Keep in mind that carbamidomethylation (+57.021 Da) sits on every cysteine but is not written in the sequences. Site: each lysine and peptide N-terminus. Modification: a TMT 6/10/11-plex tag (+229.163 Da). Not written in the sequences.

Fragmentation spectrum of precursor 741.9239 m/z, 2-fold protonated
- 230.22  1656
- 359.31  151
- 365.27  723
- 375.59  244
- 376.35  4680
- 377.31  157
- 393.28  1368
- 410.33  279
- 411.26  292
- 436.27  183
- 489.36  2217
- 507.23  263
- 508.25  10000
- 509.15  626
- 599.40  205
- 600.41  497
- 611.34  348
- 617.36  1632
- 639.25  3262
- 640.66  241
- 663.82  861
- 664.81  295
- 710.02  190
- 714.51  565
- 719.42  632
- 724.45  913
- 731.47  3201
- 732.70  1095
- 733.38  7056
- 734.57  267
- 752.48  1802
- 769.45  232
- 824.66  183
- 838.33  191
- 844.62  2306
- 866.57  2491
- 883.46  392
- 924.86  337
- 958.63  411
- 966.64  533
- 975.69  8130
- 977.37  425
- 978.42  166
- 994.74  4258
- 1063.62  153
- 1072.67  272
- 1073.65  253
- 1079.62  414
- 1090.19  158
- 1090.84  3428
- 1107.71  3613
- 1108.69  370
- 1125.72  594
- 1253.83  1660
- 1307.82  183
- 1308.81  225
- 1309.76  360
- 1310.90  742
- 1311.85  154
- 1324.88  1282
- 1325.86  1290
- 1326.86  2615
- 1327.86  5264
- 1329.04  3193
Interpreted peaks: 376.35 y1 +K, 489.36 y2 +I, 617.36 y3 +Q, 731.47 y4 +N, 844.62 y5 +L, 975.69 y6 +M, 1090.84 y7 +D, 393.28 b1 +Y, 508.25 b2 +D, 639.25 b3 +M, 752.48 b4 +L, 866.57 b5 +N, 994.74 b6 +Q, 1107.71 b7 +I, 599.40 y3-18, 600.41 y3-17, 714.51 y4-17, 958.63 y6-17, 1072.67 y7-18, 365.27 a1, 611.34 a3, 724.45 a4, 966.64 a6, 1079.62 a7, 733.38 precursor-18^2, 377.31 y1 13C, 509.15 b2 13C, 1108.69 b7 13C
Peptide matches:
1) YDMLNQIK - 99%
Mods: only the fixed ones
Chemical formula: C61[13C]8H113N13[15N]2O18S
Monoisotopic mass: 1481.8318 Da
Intensity explained: 71%
Backbone bonds with an ion: 7 of 7
Protein: Pyruvate:ferredoxin oxidoreductase (PAPYR_12211, A0ABQ8U3W5)
Protein's organism: Paratrimastix pyriformis
Stretches of unproven order: none

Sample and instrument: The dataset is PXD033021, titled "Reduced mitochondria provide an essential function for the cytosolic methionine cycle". The material is from Paratrimastix pyriformis. Protein digestion was performed with trypsin. For these measurements the instrument was Orbitrap Fusion and fragmentation was done by CID. The fragment scans are low resolution (about ±0.5 m/z).